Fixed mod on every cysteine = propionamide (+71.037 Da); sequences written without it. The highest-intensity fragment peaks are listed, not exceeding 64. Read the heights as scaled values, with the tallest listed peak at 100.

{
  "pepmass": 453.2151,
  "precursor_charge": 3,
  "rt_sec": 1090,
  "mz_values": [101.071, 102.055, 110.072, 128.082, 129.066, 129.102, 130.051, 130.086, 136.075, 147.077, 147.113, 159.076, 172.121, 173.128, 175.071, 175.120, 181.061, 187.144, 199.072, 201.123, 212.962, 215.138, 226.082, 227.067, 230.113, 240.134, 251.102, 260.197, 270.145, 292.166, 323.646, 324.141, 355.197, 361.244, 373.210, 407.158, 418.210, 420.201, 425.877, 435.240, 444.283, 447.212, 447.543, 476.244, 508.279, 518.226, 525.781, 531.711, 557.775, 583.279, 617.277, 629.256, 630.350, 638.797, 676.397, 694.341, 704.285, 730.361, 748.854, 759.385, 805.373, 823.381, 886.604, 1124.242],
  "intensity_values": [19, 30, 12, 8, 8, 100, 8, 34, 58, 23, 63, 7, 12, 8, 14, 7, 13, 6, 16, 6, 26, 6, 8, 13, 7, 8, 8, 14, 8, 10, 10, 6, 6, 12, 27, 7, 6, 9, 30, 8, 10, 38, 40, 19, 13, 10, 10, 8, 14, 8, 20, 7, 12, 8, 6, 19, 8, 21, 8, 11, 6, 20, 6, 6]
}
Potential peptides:
- QDYKEGEM[Oxidation]TLK 0.99
Mods: oxidation on M8
Elemental formula: C57H92N14O22S
Calculated mass: 1356.6231 Da
Error: +0.2 ppm
Bonds covered: 8 of 10
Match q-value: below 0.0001
Protein's organism: Bos taurus
Neutral mass: 1356.623 Da
Order not shown by the fragments: Q1-D2, G6-E7
Fragment annotation:
- y1-H2O, 129.102
- y1, 147.113
- immonium Y, 136.075
- parent-NH3+++, 447.543
- parent-H2O+++, 447.212
- y1-NH3, 130.086
- immonium E, 102.055
- y7, 823.381
- y8++, 476.244
- a1, 101.071
- y6, 694.341
- y9++, 557.775
- y2, 260.197
- y4, 508.279
- b2-NH3, 227.067
- y3-H2O++, 172.121
- y3, 361.244
- y7-CH4SO, 759.385
- int YK, 292.166
- b4-NH3, 518.226
- y4-CH4SO, 444.283
- b5-H2O++, 323.646
- b6-NH3, 704.285
- b2-H2O, 226.082
- b3, 407.158
- int TL, 215.138
- y7-H2O, 805.373
- int TL-CO, 187.144

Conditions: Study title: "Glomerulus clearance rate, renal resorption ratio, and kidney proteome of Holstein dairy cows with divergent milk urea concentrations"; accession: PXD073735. The sample derives from Bos taurus. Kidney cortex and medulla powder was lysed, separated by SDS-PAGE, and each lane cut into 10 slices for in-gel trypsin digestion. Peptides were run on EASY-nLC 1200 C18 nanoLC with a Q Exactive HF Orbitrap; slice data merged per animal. The sample: strain: German Holstein; material: kidney cortex and medulla; medium: total mixed ration, 15% crude protein. Protease used: trypsin. What were the spectra measured on? Q Exactive HF.